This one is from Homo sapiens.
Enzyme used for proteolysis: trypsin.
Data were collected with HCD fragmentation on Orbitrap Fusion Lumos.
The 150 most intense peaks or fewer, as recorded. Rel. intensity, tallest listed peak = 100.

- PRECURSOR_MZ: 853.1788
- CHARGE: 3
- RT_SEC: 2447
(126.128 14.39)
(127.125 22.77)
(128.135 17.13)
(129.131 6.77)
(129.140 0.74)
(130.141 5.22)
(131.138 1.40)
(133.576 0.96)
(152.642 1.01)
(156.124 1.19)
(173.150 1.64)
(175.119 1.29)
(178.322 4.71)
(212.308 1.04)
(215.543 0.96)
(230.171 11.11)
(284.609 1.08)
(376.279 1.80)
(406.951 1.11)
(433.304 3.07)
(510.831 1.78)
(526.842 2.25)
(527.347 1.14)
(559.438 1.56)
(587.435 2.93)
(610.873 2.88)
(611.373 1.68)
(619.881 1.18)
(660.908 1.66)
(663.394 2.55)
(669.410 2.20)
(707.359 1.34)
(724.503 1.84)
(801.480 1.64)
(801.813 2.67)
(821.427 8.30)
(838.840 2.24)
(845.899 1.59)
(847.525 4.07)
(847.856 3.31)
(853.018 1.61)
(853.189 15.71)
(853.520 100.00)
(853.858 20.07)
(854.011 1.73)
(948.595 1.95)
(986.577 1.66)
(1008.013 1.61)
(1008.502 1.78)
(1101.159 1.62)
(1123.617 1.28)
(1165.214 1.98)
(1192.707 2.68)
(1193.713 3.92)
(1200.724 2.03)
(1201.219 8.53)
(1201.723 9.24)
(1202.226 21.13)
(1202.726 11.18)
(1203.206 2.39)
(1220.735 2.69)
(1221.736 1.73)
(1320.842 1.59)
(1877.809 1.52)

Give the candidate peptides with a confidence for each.
[TMT6plex]-K[TMT6plex]HINTWVAEK[TMT6plex]TEGK[TMT6plex] - 0.99

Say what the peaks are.
127.125 reporter ion, 128.135 reporter ion, 853.189 precursor+++, 126.128 reporter ion, 230.171 whole tag, 129.131 reporter ion, 130.141 reporter ion, 433.304 y(2)+, 587.435 b(1)+, 610.873 y(7)++, 1220.735 y(7)+, 663.394 y(4)+, 526.842 b(5)++, 669.410 b(7)++, 724.503 b(2)+, 376.279 y(1)+, 510.831 y(5)++, 1221.736 y(7)+ isotope, 611.373 y(7)++ isotope, 660.908 b(7)-NH3++, 559.438 a(1)+, 131.138 reporter ion, 619.881 b(6)++, 527.347 b(5)++ isotope, 129.140 reporter ion

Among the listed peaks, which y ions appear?
y1, y2, y4, y5 and y7.

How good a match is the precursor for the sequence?
The error is -2.1 ppm, given a calculated m/z of 853.1806.

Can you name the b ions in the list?
b1, b2, b5, b6 and b7.

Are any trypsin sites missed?
The sequence shows 2: after K1 and K10.